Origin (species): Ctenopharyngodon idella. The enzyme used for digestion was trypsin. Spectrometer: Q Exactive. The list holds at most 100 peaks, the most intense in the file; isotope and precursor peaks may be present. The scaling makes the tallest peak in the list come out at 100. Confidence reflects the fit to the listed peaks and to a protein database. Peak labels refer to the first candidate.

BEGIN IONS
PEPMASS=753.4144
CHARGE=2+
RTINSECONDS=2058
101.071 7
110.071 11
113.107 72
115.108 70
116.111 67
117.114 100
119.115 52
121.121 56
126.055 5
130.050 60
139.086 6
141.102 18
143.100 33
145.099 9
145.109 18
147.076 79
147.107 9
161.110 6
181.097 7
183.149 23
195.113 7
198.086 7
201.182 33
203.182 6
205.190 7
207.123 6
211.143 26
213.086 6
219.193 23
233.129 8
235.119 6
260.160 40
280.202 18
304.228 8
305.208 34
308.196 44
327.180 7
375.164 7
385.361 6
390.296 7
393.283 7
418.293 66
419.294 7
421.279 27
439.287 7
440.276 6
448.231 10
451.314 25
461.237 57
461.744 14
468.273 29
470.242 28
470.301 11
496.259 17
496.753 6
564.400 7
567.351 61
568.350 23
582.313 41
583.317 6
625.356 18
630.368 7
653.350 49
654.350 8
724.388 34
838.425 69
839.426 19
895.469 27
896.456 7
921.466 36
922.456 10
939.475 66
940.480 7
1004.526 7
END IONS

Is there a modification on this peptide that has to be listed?
Yes. Present: an iTRAQ 8-plex tag on the N-terminus.

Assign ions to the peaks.
- 147.076: y1
- 260.160: y2
- 470.301: y4
- 567.351: y5
- 468.273: b1
- 582.313: b2
- 653.350: b3
- 724.388: b4
- 838.425: b5
- 939.475: b6
- 130.050: y1-NH3
- 921.466: b6-H2O
- 922.456: b6-NH3
- 440.276: a1
- 625.356: a3
- 183.149: int(PL-CO)
- 195.113: int(PP)
- 211.143: int(PL)
- 308.196: int(PPL)
- 421.279: int(PPLL)
- 101.071: imm(Q)
- 305.208: whole tag
- 113.107: tag reporter
- 115.108: tag reporter
- 116.111: tag reporter
- 117.114: tag reporter
- 119.115: tag reporter
- 121.121: tag reporter
- 568.350: y5 13C
- 583.317: b2 13C
- 654.350: b3 13C
- 839.426: b5 13C
- 940.480: b6 13C

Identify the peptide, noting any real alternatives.
[iTRAQ8plex]-YNAANTPPLLQ
Certainty: 0.99